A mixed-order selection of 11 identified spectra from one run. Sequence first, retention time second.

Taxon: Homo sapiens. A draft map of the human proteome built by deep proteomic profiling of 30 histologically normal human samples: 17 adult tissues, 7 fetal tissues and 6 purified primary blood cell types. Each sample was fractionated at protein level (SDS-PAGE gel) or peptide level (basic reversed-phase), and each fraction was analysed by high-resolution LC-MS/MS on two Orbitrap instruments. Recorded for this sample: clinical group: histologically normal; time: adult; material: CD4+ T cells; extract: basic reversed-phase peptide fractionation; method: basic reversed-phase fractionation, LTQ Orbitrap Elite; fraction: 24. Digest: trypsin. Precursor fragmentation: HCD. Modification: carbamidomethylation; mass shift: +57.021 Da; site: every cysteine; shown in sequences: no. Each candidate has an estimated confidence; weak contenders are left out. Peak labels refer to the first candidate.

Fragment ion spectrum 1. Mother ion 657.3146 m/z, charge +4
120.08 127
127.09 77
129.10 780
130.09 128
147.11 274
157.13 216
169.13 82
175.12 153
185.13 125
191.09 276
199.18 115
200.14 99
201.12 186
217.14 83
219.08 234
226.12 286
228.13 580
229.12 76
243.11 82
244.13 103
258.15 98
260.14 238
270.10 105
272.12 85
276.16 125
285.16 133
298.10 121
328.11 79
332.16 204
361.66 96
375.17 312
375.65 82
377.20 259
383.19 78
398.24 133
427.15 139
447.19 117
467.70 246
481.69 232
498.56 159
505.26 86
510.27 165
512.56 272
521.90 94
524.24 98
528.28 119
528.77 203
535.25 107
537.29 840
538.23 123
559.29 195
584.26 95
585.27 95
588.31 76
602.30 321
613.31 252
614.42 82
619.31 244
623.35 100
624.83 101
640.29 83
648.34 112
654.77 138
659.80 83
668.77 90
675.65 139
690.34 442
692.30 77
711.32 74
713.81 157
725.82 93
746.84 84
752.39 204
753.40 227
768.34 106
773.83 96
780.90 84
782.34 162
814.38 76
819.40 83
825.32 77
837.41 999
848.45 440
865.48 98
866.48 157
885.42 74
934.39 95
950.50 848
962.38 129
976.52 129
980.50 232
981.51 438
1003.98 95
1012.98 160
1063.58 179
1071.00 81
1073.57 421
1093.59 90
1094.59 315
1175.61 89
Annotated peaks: y1 +K = 147.11 | y2 +E = 276.16 | y3 +T = 377.20 | y4 +Q = 505.26 | y5 +N = 619.31 | y6 +A = 690.34 | y7 +F = 837.41 | y8 +L = 950.50 | y9 +L = 1063.58 | y13²⁺ = 780.90 | y17²⁺ = 1012.98 | y17³⁺ = 675.65 | b2 +(+43.01)-AI = 228.13 | b5 +MKD = 602.30 | b7 +PD = 814.38 | b10²⁺ +DHT = 584.26 | b12²⁺ +VC = 713.81 | b13²⁺ +H = 782.34 | b13³⁺ = 521.90 | y1-H2O = 129.10 | y1-NH3 = 130.09 | y2-H2O = 258.15 | y4-H2O²⁺ = 244.13 | y7-H2O = 819.40 | y17-H2O²⁺ = 1003.98 | b5-NH3 = 585.27 | b13-NH3²⁺ = 773.83 | a2 = 200.14 | internal DPD = 328.11 | internal MKD = 375.17 | F immonium = 120.08
Sequences that fit:
1) (+43.01)-AIMKDPDDHTVCHLLFANQTEK (prob. 0.99)
Elution time: 55.1 minutes

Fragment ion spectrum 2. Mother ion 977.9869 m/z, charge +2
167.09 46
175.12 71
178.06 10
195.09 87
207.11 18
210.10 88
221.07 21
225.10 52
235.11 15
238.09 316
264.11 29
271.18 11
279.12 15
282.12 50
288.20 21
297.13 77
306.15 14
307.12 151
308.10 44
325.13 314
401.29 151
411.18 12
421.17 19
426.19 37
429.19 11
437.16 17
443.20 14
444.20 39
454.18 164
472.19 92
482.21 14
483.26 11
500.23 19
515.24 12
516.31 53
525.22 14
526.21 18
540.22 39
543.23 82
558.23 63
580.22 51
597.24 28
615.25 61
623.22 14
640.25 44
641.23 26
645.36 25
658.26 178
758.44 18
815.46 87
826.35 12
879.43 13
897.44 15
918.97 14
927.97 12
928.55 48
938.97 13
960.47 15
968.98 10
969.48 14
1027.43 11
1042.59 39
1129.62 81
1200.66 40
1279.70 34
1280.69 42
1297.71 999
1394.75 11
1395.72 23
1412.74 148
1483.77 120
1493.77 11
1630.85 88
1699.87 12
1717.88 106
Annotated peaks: y1 +R = 175.12 | y2 +I = 288.20 | y3 +I = 401.29 | y4 +D = 516.31 | y5 +E = 645.36 | y6 +L = 758.44 | y7 +G = 815.46 | y8 +L = 928.55 | y9 +N = 1042.59 | y10 +S = 1129.62 | y11 +A = 1200.66 | y12 +P = 1297.71 | y13 +D = 1412.74 | y14 +A = 1483.77 | y15 +F = 1630.85 | y16 +S = 1717.88 | y17²⁺ +H = 927.97 | b2 +(+43.01)-GH = 238.09 | b3 +S = 325.13 | b4 +F = 472.19 | b5 +A = 543.23 | b6 +D = 658.26 | b8 +PA = 826.35 | b10 +SN = 1027.43 | y2-NH3 = 271.18 | y12-H2O = 1279.70 | y12-NH3 = 1280.69 | y13-NH3 = 1395.72 | y16-H2O = 1699.87 | y17-H2O²⁺ = 918.97 | b3-H2O = 307.12 | b4-H2O = 454.18 | b5-H2O = 525.22 | b6-H2O = 640.25 | a2 = 210.10 | a3 = 297.13 | a4 = 444.20 | a5 = 515.24 | p-H2O²⁺ = 968.98 | p-NH3²⁺ = 969.48 | internal SF-CO = 207.11 | internal HS = 225.10 | internal SF = 235.11 | internal SFA = 306.15 | internal SFAD = 421.17 | internal HSFA = 443.20 | internal PASNL = 483.26
Sequences that fit:
1) (+43.01)-GHSFADPASNLGLEDIIR (prob. 0.99)
Elution time: 66.0 minutes

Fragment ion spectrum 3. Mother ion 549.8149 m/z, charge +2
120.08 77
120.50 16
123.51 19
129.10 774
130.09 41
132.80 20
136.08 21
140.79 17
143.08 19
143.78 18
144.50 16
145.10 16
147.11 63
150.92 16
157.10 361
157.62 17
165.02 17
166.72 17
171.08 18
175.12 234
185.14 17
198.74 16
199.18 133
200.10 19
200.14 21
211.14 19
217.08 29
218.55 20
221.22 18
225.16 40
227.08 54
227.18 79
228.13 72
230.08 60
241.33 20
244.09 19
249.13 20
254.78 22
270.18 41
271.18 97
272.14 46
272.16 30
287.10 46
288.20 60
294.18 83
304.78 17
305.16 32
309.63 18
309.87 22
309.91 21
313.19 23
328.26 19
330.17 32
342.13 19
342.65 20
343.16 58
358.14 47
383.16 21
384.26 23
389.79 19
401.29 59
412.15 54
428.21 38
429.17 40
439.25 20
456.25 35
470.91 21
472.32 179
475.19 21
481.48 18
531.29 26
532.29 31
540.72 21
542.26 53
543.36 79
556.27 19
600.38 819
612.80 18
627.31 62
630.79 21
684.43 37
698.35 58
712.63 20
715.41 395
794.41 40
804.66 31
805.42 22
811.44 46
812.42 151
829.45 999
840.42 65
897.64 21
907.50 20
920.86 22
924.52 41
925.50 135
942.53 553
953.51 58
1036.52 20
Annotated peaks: y1 +R = 175.12 | y2 +L = 288.20 | y3 +I = 401.29 | y4 +A = 472.32 | y5 +A = 543.36 | y6 +G = 600.38 | y7 +D = 715.41 | y8 +N = 829.45 | y9 +I = 942.53 | b1 +(+43.01)-I = 157.10 | b2 +I = 270.18 | b5 +NDG = 556.27 | b6 +A = 627.31 | b7 +A = 698.35 | y2-NH3 = 271.18 | y3-NH3 = 384.26 | y8-NH3 = 812.42 | y9-NH3 = 925.50 | a1 = 129.10 | internal AA = 143.08 | internal IL-CO = 199.18 | internal GAA = 200.10 | internal IN-CO = 200.14 | internal IL = 227.18 | internal IN = 228.13 | internal ND = 230.08 | internal DGA = 244.09 | internal NDG = 287.10 | internal GAAI = 313.19 | internal IND = 343.16 | internal NDGA = 358.14
Sequences that fit:
1) (+43.01)-IINDGAAILR (prob. 0.99)
Elution time: 64.8 minutes

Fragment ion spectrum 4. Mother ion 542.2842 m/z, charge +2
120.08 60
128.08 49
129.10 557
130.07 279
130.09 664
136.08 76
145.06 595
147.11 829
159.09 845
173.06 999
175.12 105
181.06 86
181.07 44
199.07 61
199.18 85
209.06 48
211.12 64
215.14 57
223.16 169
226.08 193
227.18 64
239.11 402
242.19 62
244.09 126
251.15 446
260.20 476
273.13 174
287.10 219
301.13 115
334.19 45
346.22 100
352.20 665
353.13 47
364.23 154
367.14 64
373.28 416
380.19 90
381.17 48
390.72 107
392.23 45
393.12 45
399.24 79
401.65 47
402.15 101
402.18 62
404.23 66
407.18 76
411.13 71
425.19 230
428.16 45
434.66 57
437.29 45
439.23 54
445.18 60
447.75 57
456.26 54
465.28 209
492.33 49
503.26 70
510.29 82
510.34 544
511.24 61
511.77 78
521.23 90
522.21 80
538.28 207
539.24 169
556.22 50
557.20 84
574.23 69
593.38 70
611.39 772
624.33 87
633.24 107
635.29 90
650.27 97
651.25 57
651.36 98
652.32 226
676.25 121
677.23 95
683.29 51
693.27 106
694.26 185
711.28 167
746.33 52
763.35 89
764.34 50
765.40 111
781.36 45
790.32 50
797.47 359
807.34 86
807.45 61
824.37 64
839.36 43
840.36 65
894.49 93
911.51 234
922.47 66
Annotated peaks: y1 +K = 147.11 | y2 +L = 260.20 | y3 +L = 373.28 | y4 +H = 510.34 | y5 +T = 611.39 | y6 +W = 797.47 | y6²⁺ = 399.24 | y7 +N = 911.51 | y7²⁺ = 456.26 | b1 +(+43.01)-E = 173.06 | b2 +N = 287.10 | b4 +WT = 574.23 | b5 +H = 711.28 | b6 +L = 824.37 | y1-H2O = 129.10 | y1-NH3 = 130.09 | y2-H2O = 242.19 | y4-H2O = 492.33 | y5-H2O = 593.38 | y6-NH3²⁺ = 390.72 | y7-NH3 = 894.49 | y7-NH3²⁺ = 447.75 | b4-H2O = 556.22 | b4-NH3 = 557.20 | b5-H2O = 693.27 | b5-NH3 = 694.26 | b6-NH3 = 807.34 | a1 = 145.06 | a3 = 445.18 | a5 = 683.29 | internal LL-CO = 199.18 | internal TH-CO = 211.12 | internal HL-CO = 223.16 | internal LL = 227.18 | internal TH = 239.11 | internal HL = 251.15 | internal NW-CO = 273.13 | internal NW = 301.13 | internal THL-H2O = 334.19 | internal THL = 352.20 | internal HLL = 364.23 | internal NWT = 402.18 | internal WTH-H2O = 407.18 | internal WTH = 425.19 | internal THLL = 465.28 | internal WTHL = 538.28 | internal NWTH = 539.24 | W immonium = 159.09
Sequences that fit:
1) (+43.01)-ENWTHLLK (prob. 0.99)
Elution time: 56.8 minutes

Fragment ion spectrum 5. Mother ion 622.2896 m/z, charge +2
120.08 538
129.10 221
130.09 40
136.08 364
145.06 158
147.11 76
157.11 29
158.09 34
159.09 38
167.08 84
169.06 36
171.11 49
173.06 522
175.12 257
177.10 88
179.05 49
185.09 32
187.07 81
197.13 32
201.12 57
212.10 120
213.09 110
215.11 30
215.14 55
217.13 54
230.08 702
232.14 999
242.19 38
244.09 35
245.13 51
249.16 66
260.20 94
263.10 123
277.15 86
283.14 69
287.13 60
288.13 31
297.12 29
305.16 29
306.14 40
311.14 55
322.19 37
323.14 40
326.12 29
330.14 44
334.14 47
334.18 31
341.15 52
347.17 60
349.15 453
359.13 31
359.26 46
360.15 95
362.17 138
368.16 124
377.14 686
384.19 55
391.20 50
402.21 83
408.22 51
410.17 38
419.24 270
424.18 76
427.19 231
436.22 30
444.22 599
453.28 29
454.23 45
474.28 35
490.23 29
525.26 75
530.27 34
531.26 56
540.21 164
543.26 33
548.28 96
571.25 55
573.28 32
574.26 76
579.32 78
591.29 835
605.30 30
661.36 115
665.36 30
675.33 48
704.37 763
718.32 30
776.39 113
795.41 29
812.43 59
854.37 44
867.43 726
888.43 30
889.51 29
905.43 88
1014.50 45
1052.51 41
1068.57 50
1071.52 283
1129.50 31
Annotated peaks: y1 +R = 175.12 | y2 +G = 232.14 | y3 +D = 347.17 | y4 +P = 444.22 | y5 +F = 591.29 | y6 +L = 704.37 | y7 +Y = 867.43 | y8 +F = 1014.50 | y9 +G = 1071.52 | b1 +(+43.01)-E = 173.06 | b2 +G = 230.08 | b3 +F = 377.14 | b4 +Y = 540.21 | y1-H2O = 157.11 | y1-NH3 = 158.09 | y2-NH3 = 215.11 | y3-NH3 = 330.14 | y4-NH3 = 427.19 | y5-H2O = 573.28 | y5-NH3 = 574.26 | b3-H2O = 359.13 | a1 = 145.06 | a3 = 349.15 | internal PD-CO = 185.09 | internal PD = 213.09 | internal FP-CO = 217.13 | internal FP = 245.13 | internal YL-CO = 249.16 | internal YL = 277.15 | internal FY-CO = 283.14 | internal FY = 311.14 | internal FPD = 360.15 | internal GFY = 368.16 | F immonium = 120.08 | Y immonium = 136.08
Sequences that fit:
1) (+43.01)-EGFYLFPDGR (prob. 0.99)
Elution time: 68.6 minutes

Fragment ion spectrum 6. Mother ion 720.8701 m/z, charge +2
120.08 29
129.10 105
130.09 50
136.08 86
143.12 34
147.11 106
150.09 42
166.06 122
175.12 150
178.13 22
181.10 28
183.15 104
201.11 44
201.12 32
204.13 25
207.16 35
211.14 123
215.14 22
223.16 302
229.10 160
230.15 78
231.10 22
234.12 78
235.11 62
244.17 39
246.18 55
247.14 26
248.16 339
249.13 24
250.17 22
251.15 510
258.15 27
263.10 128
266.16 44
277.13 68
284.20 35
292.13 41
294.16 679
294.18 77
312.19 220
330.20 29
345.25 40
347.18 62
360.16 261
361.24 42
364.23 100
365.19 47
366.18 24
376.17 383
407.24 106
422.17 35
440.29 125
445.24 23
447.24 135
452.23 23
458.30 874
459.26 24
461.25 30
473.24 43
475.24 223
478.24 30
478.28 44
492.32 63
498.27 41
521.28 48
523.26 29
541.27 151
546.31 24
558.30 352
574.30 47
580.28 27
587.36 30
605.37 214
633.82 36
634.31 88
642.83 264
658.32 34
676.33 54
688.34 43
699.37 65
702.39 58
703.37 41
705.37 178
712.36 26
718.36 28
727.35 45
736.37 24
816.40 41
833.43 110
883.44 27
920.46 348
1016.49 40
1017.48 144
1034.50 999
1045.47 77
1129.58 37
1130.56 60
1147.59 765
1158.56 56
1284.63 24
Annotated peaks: y1 +R = 175.12 | y4 +GTQ = 461.25 | y5 +P = 558.30 | y6 +F = 705.37 | y7 +Q = 833.43 | y8 +S = 920.46 | y9 +N = 1034.50 | y10 +L = 1147.59 | y10²⁺ = 574.30 | y11²⁺ +H = 642.83 | b2 +(+43.01)-IH = 294.16 | b3 +L = 407.24 | b4 +N = 521.28 | b6 +SQ = 736.37 | b7 +F = 883.44 | b11²⁺ = 633.82 | y5-NH3 = 541.27 | y6-NH3 = 688.34 | y7-NH3 = 816.40 | y9-H2O = 1016.49 | y9-NH3 = 1017.48 | y10-H2O = 1129.58 | y10-NH3 = 1130.56 | y11-NH3²⁺ = 634.31 | b6-H2O = 718.36 | a1 = 129.10 | a2 = 266.16 | p-NH3²⁺ = 712.36 | internal HL-CO = 223.16 | internal HL = 251.15 | internal HLN = 365.19 | internal HLNS = 452.23 | F immonium = 120.08
Sequences that fit:
1) (+43.01)-IHLNSQFPGTQR (prob. 0.99)
Elution time: 49.0 minutes

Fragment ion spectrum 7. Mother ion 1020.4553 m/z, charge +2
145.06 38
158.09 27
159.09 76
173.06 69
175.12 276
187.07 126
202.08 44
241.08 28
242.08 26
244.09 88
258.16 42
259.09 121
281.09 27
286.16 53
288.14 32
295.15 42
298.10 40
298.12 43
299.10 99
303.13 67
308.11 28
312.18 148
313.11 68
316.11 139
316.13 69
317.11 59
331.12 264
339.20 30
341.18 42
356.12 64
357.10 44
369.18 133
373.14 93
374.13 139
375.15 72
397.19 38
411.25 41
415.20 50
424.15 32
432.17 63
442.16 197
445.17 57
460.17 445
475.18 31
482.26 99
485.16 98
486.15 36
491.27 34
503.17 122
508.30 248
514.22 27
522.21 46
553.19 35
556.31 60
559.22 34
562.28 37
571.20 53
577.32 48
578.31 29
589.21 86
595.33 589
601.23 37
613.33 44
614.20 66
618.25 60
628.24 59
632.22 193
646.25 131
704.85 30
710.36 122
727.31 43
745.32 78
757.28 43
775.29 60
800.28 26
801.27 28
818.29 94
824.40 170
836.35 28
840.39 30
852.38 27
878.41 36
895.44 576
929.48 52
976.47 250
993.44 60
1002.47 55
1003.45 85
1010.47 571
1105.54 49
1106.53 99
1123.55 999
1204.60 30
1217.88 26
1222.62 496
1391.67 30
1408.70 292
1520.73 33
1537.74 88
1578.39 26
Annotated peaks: y1 +R = 175.12 | y2 +H = 312.18 | y3 +V = 411.25 | y4 +P = 508.30 | y5 +S = 595.33 | y6 +D = 710.36 | y7 +N = 824.40 | y8 +A = 895.44 | y9 +D = 1010.47 | y10 +L = 1123.55 | y10²⁺ = 562.28 | y11 +V = 1222.62 | y12 +W = 1408.70 | y12²⁺ = 704.85 | y13 +E = 1537.74 | b1 +(+43.01)-E = 173.06 | b3 +SG = 317.11 | b4 +G = 374.13 | b5 +E = 503.17 | b6 +E = 632.22 | b7 +W = 818.29 | y1-NH3 = 158.09 | y2-NH3 = 295.15 | y4-NH3 = 491.27 | y5-H2O = 577.32 | y5-NH3 = 578.31 | y8-NH3 = 878.41 | y9-NH3 = 993.44 | y10-H2O = 1105.54 | y10-NH3 = 1106.53 | y11-H2O = 1204.60 | y12-NH3 = 1391.67 | b2-H2O = 242.08 | b3-H2O = 299.10 | b4-H2O = 356.12 | b5-H2O = 485.16 | b6-H2O = 614.20 | b7-H2O = 800.28 | a1 = 145.06 | internal GE = 187.07 | internal SGG = 202.08 | internal EE-H2O = 241.08 | internal GGE = 244.09 | internal WV-CO = 258.16 | internal EE = 259.09 | internal WV = 286.16 | internal EW-CO = 288.14 | internal GEE-H2O = 298.10 | internal EW-H2O = 298.12 | internal GEE = 316.11 | internal EW = 316.13 | internal SGGE = 331.12 | internal GGEE = 373.14 | internal EWV-H2O = 397.19 | internal EWV = 415.20 | internal EEW = 445.17 | W immonium = 159.09
Sequences that fit:
1) (+43.01)-ESGGEEWVLDANDSPVHR (prob. 0.99)
Elution time: 55.2 minutes

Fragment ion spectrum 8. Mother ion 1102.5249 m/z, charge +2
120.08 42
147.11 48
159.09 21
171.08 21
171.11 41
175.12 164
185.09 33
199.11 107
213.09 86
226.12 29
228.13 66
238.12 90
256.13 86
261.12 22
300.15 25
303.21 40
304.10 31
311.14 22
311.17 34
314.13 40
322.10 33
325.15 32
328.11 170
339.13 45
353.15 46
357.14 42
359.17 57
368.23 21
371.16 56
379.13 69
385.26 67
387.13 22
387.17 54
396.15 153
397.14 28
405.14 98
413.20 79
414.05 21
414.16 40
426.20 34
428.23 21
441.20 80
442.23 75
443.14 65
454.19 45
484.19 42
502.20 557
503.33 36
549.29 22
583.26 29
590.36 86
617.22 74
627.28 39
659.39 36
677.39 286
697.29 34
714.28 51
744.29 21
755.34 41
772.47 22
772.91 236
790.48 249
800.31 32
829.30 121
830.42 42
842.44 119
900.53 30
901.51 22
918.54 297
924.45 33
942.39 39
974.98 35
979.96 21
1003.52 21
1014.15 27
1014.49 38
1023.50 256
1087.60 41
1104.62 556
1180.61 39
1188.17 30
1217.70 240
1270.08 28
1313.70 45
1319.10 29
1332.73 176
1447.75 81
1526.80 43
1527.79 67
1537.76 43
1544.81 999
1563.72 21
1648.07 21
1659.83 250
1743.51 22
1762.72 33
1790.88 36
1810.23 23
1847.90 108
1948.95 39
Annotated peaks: y1 +R = 175.12 | y2 +K = 303.21 | y4 +SL = 503.33 | y5 +S = 590.36 | y6 +S = 677.39 | y7 +L = 790.48 | y8 +Q = 918.54 | y9 +W = 1104.62 | y10 +I = 1217.70 | y11 +D = 1332.73 | y12 +D = 1447.75 | y13 +P = 1544.81 | y13²⁺ = 772.91 | y14 +D = 1659.83 | y14²⁺ = 830.42 | y15 +M = 1790.88 | y16 +G = 1847.90 | y16²⁺ = 924.45 | y17 +T = 1948.95 | y17²⁺ = 974.98 | y18²⁺ +P = 1023.50 | b3 +(+43.01)-DPT = 357.14 | b4 +G = 414.16 | y6-H2O = 659.39 | y7-H2O = 772.47 | y8-H2O = 900.53 | y8-NH3 = 901.51 | y9-NH3 = 1087.60 | y13-H2O = 1526.80 | y13-NH3 = 1527.79 | y18-H2O²⁺ = 1014.49 | b3-H2O = 339.13 | b4-H2O = 396.15 | internal PT-CO = 171.11 | internal DP-CO = 185.09 | internal PT = 199.11 | internal DP = 213.09 | internal PTG-H2O = 238.12 | internal PTG = 256.13 | internal GMD = 304.10 | internal DPD = 328.11 | internal PTGM = 387.17 | internal TGMD = 405.14 | internal IWQ = 428.23 | internal PDDI = 441.20 | internal DPDD = 443.14 | internal PTGMD = 502.20 | internal PDDIW = 627.28 | internal PDDIWQ = 755.34 | W immonium = 159.09
Sequences that fit:
1) (+43.01)-DPTGMDPDDIWQLSSSLKR (prob. 0.90)
Elution time: 67.6 minutes

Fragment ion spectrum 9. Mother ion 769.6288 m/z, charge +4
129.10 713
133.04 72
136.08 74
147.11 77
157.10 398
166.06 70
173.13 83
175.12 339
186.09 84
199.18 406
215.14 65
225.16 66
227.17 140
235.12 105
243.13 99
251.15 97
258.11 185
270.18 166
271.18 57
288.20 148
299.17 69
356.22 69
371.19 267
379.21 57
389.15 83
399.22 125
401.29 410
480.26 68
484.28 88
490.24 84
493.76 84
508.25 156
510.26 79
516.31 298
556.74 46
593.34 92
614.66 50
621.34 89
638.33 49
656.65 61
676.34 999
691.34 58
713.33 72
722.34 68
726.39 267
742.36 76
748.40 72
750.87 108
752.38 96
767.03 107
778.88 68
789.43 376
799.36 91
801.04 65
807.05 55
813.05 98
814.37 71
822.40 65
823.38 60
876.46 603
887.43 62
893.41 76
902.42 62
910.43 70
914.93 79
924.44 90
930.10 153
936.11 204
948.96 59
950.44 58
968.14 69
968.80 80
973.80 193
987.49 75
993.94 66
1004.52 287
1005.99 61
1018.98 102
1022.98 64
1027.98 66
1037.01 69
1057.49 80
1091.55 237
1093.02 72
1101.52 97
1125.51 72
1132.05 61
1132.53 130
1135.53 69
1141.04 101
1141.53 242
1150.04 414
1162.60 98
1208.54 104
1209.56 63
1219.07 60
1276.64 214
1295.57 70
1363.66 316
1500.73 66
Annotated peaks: y1 +R = 175.12 | y2 +I = 288.20 | y3 +I = 401.29 | y4 +D = 516.31 | y5 +C = 676.34 | y6 +L = 789.43 | y7 +S = 876.46 | y8 +Q = 1004.52 | y9 +S = 1091.55 | y10 +A = 1162.60 | y11 +N = 1276.64 | y12 +S = 1363.66 | y13 +H = 1500.73 | y13²⁺ = 750.87 | y17²⁺ = 993.94 | y19²⁺ +SK = 1101.52 | y20²⁺ +P = 1150.04 | y20³⁺ = 767.03 | y24³⁺ = 936.11 | y25³⁺ +I = 973.80 | b1 +(+43.01)-L = 157.10 | b2 +I = 270.18 | b3 +E = 399.22 | b24³⁺ = 930.10 | y2-NH3 = 271.18 | y8-NH3 = 987.49 | y8-H2O²⁺ = 493.76 | y13-NH3²⁺ = 742.36 | y20-H2O²⁺ = 1141.04 | y20-NH3²⁺ = 1141.53 | y21-H2O²⁺ = 1209.56 | b4-NH3 = 510.26 | b18-NH3²⁺ = 1027.98 | b20-NH3²⁺ = 1135.53 | a1 = 129.10 | internal NA = 186.09 | internal II-CO = 199.18 | internal IE-CO = 215.14 | internal II = 227.17 | internal HP = 235.12 | internal IE = 243.13 | internal IH = 251.15 | internal EQ = 258.11 | internal IEQ = 371.19 | internal QIH = 379.21 | internal LCD = 389.15 | internal IEQI = 484.28 | internal EQIH = 508.25 | C(cam) immonium = 133.04
Sequences that fit:
1) (+43.01)-LIEQIHPSKDENQHSNASQSLCDIIR (prob. 0.99)
Elution time: 55.9 minutes

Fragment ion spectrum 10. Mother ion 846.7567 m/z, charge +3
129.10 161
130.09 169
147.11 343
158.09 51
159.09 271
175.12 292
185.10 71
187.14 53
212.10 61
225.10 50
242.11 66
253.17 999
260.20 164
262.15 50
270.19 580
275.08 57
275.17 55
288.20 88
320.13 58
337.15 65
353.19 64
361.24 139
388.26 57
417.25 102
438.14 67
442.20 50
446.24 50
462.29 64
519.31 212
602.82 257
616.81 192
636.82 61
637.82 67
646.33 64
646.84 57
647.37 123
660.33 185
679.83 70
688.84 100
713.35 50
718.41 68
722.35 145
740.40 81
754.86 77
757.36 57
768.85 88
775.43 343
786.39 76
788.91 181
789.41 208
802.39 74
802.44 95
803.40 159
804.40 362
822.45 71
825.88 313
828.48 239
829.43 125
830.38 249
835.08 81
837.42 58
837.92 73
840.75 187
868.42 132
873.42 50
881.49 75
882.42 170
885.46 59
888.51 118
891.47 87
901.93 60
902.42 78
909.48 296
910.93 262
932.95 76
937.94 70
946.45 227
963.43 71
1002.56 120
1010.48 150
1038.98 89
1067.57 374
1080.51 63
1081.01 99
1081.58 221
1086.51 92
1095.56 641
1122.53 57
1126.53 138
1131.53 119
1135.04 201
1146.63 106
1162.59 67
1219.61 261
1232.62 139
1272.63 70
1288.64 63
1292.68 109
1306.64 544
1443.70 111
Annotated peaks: y1 +K = 147.11 | y2 +L = 260.20 | y3 +T = 361.24 | y4 +T = 462.29 | y5 +G = 519.31 | y6 +Q = 647.37 | y7 +A = 718.41 | y8 +G = 775.43 | y9 +L = 888.51 | y10 +N = 1002.56 | y11 +C = 1162.59 | y12 +G = 1219.61 | y13 +S = 1306.64 | y14 +H = 1443.70 | y14²⁺ = 722.35 | y21²⁺ = 1086.51 | y22²⁺ +P = 1135.04 | b2 +IR = 270.19 | b8 = 822.45 | b9 +S = 909.48 | b10 +W = 1095.56 | b11 +H = 1232.62 | b11²⁺ = 616.81 | b12²⁺ +S = 660.33 | b13²⁺ +G = 688.84 | b14²⁺ +C = 768.85 | b15²⁺ +N = 825.88 | b16²⁺ +L = 882.42 | b17²⁺ +G = 910.93 | b18²⁺ +A = 946.45 | b19²⁺ +Q = 1010.48 | b20²⁺ +G = 1038.98 | y1-H2O = 129.10 | y1-NH3 = 130.09 | y13-H2O = 1288.64 | y14-H2O²⁺ = 713.35 | y22-NH3²⁺ = 1126.53 | b2-NH3 = 253.17 | b3-H2O²⁺ = 175.12 | b9-H2O = 891.47 | b9-H2O²⁺ = 446.24 | b13-H2O²⁺ = 679.83 | b16-H2O²⁺ = 873.42 | b17-H2O²⁺ = 901.93 | b18-NH3²⁺ = 937.94 | b21-H2O²⁺ = 1080.51 | b22-NH3²⁺ = 1131.53 | a9 = 881.49 | a10 = 1067.57 | p-H2O³⁺ = 840.75 | internal HS = 225.10 | internal CN = 275.08 | W immonium = 159.09 | b21-H2O²⁺ iso1 = 1081.01
Sequences that fit:
1) IRPPPSSSSWHSGCNLGAQGTTLK (prob. 0.99)
Another precursor seems to contribute: ISSNPNPVVQMSVGHK, 2+, precursor 847.44. Ions: y7 = 786.39 | y8 = 885.46 | y10 = 1081.58 | y12 = 1292.68
Elution time: 33.3 minutes

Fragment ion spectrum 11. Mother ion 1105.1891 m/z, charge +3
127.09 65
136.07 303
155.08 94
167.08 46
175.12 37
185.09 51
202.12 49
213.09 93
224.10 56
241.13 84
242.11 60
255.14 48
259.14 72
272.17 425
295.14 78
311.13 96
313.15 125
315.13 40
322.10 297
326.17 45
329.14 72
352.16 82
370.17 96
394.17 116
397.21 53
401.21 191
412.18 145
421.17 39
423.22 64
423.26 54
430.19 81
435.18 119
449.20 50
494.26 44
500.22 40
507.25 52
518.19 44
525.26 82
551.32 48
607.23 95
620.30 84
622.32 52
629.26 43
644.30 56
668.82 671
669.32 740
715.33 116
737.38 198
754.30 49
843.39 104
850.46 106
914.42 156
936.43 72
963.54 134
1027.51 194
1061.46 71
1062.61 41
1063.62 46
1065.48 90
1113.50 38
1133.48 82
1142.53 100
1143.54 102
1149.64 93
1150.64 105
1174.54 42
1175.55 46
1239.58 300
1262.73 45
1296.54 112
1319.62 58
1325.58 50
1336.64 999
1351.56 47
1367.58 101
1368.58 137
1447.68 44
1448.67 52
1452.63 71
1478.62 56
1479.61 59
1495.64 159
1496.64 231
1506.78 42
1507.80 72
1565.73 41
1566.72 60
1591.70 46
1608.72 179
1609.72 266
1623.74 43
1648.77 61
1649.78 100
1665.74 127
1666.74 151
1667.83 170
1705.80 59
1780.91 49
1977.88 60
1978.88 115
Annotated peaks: y1 +R = 175.12 | y2 +P = 272.17 | y3 +E = 401.21 | y5 +QD = 644.30 | y6 +A = 715.33 | y7 +Q = 843.39 | y8 +A = 914.42 | y9 +L = 1027.51 | y10 +D = 1142.53 | y11 +P = 1239.58 | y11²⁺ = 620.30 | y12 +P = 1336.64 | y12²⁺ = 668.82 | y15 +PSQ = 1648.77 | y16 +G = 1705.80 | b2 +(+43.01)-DY = 322.10 | b3 +L = 435.18 | b5 +GD = 607.23 | b6 +F = 754.30 | b9 +IEH = 1133.48 | b10 +Y = 1296.54 | b11 +A = 1367.58 | b12 +Q = 1495.64 | b13 +L = 1608.72 | b14 +G = 1665.74 | b17 +PSQ = 1977.88 | y2-NH3 = 255.14 | y8-NH3²⁺ = 449.20 | y12-NH3 = 1319.62 | y13-NH3 = 1447.68 | b12-NH3 = 1478.62 | b13-NH3 = 1591.70 | internal GP-CO = 127.09 | internal GP = 155.08 | internal PS-H2O = 167.08 | internal PS = 185.09 | internal PD = 213.09 | internal GPS-H2O = 224.10 | internal GPS = 242.11 | internal PSQ-H2O = 295.14 | internal PSQ = 313.15 | internal AQD = 315.13 | internal PDL = 326.17 | internal GPSQ = 370.17 | internal PDLA = 397.21 | internal PPDL = 423.22 | internal PPDLA = 494.26 | internal HYAQ = 500.22 | internal PSQPP = 507.25 | internal PDLAQ = 525.26 | internal PPDLAQ = 622.32 | Y immonium = 136.07 | y12²⁺ iso1 = 669.32 | y10 iso1 = 1143.54 | b11 iso1 = 1368.58 | b12-NH3 iso1 = 1479.61 | b12 iso1 = 1496.64 | b13 iso1 = 1609.72 | y15 iso1 = 1649.78 | b14 iso1 = 1666.74 | b17 iso1 = 1978.88
Sequences that fit:
1) (+43.01)-DYLGDFIEHYAQLGPSQPPDLAQAQDEPR (prob. 0.99)
Elution time: 75.7 minutes